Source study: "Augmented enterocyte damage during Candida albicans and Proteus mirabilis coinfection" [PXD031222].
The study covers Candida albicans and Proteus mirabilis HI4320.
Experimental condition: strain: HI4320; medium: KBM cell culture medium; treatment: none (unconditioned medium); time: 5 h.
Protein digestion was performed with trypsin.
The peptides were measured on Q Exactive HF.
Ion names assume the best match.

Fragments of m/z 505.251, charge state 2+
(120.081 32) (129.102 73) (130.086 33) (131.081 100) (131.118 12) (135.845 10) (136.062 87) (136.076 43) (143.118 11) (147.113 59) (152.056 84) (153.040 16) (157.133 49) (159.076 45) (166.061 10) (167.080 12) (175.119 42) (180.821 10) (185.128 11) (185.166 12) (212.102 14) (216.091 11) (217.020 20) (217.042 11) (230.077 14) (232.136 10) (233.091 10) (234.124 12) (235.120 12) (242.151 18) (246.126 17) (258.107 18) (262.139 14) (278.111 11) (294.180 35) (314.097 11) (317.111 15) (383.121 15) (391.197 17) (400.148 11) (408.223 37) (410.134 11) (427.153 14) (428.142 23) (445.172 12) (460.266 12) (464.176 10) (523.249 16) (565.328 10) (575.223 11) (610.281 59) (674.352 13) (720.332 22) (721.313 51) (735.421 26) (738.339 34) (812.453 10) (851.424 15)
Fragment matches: [(147.113, "y1"), (294.180, "y2"), (408.223, "y3"), (523.249, "y4"), (610.281, "y5"), (738.339, "y6"), (851.424, "y7"), (159.076, "b2"), (129.102, "y1-H2O"), (130.086, "y1-NH3"), (391.197, "y3-NH3"), (720.332, "y6-H2O"), (721.313, "y6-NH3"), (131.081, "a2"), (317.111, "internal-SDN"), (464.176, "internal-SDNF"), (120.081, "immonium F")]
Putative peptide: SAIQSDNFK
Assignment confidence: 99%
Chemical formula: C43H68N12O16
Protein match: Cold shock protein (PMI0972, B4EVJ6)
Position in protein: 35-43
Species: Proteus mirabilis
Specificity: one end was not made by the enzyme